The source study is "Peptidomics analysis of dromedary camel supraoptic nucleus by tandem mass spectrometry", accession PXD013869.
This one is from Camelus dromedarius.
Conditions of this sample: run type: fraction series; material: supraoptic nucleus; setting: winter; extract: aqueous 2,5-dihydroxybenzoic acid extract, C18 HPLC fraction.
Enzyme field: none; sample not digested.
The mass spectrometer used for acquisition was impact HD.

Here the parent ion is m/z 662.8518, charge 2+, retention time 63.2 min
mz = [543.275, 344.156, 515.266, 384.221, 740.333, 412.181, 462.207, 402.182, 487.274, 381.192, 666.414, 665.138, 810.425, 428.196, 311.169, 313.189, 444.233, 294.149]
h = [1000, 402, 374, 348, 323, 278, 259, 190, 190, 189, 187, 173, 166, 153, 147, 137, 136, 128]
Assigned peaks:
* 543.275 = y5
* 810.425 = y8
* 402.182 = b5
* 515.266 = b6
* 412.181 = internal PGEQ
Putative peptide: AAAMGLPAVPGEQL (confidence 60%)
Measured neutral mass: 1323.689 Da